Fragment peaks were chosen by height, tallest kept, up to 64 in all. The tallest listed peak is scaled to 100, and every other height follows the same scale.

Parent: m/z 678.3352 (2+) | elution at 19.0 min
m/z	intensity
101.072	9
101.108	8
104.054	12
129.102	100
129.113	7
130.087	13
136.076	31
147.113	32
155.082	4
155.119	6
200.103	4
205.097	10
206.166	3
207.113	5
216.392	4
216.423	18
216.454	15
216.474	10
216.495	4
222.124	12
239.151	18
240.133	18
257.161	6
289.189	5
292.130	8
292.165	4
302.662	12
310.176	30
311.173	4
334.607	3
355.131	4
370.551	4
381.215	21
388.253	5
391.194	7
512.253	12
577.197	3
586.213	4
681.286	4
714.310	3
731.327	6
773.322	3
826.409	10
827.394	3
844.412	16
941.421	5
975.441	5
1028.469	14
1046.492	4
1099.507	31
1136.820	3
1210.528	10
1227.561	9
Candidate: KQASDNSLMAYK, 99%
Chemical formula: C57H94N16O20S; Monoisotopic mass: 1354.6551 Da; Precursor error: +0.6 ppm; Cleavages seen: 9 of 11; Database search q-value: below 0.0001; Order not shown by the fragments: S4-D5, N6-S7
Fragment ions:
m/z 129.102: y1-H2O
m/z 147.113: y1
m/z 136.076: imm. Y
m/z 1099.507: y10
m/z 310.176: y2
m/z 381.215: y3
m/z 239.151: b2-H2O
m/z 240.133: b2-NH3
m/z 844.412: b8
m/z 1028.469: y9
m/z 130.087: y1-NH3
m/z 512.253: y4
m/z 104.054: imm. M
m/z 1210.528: y11-NH3
m/z 826.409: y7
m/z 101.072: imm. Q
m/z 1227.561: y11
m/z 101.108: a1
m/z 257.161: b2
m/z 731.327: b7
m/z 975.441: b9
m/z 200.103: QA internal
m/z 311.173: b3-NH3
m/z 1046.492: b10
m/z 292.165: y2-H2O
m/z 827.394: b8-NH3
m/z 714.310: b7-NH3

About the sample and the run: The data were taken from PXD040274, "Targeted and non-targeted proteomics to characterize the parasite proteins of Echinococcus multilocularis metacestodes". The analysed material came from Echinococcus multilocularis. Sample details: material: metacestode vesicle tissue; method: nanoLC C18, Q Exactive, data-dependent label-free. For digestion, trypsin was used. Precursor fragmentation: HCD.